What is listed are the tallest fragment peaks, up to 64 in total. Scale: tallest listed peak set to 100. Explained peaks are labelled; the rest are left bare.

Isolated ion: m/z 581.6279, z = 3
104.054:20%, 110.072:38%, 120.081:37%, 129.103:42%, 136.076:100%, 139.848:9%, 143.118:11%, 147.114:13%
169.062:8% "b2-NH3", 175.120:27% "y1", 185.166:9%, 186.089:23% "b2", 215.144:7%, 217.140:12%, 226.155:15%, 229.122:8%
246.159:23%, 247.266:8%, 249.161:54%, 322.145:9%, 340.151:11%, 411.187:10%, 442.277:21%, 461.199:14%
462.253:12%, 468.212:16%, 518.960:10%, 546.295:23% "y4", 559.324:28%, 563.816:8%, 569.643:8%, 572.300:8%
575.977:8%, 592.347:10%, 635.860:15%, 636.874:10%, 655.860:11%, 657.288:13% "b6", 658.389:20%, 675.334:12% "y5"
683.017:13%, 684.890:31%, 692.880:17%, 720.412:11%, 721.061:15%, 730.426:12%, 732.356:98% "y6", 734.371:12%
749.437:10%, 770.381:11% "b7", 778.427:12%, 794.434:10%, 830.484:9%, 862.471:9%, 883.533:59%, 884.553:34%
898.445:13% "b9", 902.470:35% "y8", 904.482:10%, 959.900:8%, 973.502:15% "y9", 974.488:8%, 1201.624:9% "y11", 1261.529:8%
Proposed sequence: GQVEQDLAGLGEEELR
Estimated confidence: very strong
PTMs: none
Precursor error: +7.8 ppm
Backbone bonds with an ion: 10 of 15
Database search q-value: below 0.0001
Observed mass: 1741.862 Da

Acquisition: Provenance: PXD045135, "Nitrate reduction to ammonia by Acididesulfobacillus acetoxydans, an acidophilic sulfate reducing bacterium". Material from Acididesulfobacillus acetoxydans was analysed. The sample: strain: DSM 29876; material: cells; medium: anoxic basal medium with glycerol and yeast extract; time: mid-exponential phase; treatment: nitrate as electron acceptor (20 mM nitrate). The digest was prepared with trypsin. The mass spectrometer used was Orbitrap Exploris 480, with HCD as the fragmentation method.